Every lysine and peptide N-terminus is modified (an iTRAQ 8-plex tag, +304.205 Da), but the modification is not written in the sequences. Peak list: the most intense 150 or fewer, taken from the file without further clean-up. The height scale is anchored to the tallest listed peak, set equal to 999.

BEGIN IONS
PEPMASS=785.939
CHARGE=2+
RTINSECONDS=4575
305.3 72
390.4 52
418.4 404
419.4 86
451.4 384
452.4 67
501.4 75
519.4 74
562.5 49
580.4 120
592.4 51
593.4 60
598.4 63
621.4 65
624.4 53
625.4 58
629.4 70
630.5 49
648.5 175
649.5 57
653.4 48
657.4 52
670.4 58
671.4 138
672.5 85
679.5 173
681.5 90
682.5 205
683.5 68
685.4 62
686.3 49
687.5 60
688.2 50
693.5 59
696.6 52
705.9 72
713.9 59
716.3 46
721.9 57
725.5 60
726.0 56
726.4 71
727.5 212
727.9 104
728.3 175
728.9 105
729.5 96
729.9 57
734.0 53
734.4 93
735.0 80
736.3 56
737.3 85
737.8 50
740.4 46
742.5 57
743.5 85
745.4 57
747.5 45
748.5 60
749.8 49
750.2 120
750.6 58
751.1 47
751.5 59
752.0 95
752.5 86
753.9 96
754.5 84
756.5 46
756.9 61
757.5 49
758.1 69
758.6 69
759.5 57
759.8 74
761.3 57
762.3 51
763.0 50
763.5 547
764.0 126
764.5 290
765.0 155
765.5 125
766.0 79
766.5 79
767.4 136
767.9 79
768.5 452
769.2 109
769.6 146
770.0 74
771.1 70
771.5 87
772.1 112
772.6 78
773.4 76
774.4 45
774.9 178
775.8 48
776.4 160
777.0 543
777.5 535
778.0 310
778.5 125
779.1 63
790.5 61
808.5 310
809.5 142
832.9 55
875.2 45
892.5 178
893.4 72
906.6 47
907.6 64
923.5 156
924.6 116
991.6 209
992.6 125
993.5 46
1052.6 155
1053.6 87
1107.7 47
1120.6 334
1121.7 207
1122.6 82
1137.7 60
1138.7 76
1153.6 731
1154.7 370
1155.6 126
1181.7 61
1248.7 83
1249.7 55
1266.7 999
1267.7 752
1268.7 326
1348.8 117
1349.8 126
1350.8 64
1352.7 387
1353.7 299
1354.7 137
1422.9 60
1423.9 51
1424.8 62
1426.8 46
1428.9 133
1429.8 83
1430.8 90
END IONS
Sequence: LTEDEVEK (almost certain, 99%)
Modifications: only the fixed ones
Chemical formula: C54[13C]14H115N15[15N]2O24
Share of listed intensity explained: 32%
Protein match: Myosin light chain 3 (Myl3, P16409)
Residues: 169-176
Taxon: Rattus norvegicus
Measured neutral mass: 1569.863 Da
Order not fixed by the main ion series: none
Identified fragments: 390.4 (a1); 418.4 (b1); 419.4 (b1 iso1); 451.4 (y1); 452.4 (y1 iso1); 501.4 (b2-H2O); 519.4 (b2); 562.5 (y2-H2O); 580.4 (y2); 648.5 (b3); 649.5 (b3 iso1); 679.5 (y3); 763.5 (b4); 777.0 (parent-H2O++); 790.5 (y4-H2O); 808.5 (y4); 809.5 (y4 iso1); 892.5 (b5); 893.4 (b5 iso1); 923.5 (y5); 924.6 (y5 iso1); 991.6 (b6); 992.6 (b6 iso1); 1052.6 (y6); 1053.6 (y6 iso1); 1120.6 (b7); 1121.7 (b7 iso1); 1153.6 (y7); 1154.7 (y7 iso1)

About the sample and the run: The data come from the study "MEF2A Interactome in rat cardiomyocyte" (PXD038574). Species of origin: Rattus norvegicus. The peptides result from digestion with trypsin. Fragment spectra were generated by CID and measured on Orbitrap Fusion. MS2 resolution: low (0.5 m/z tolerance).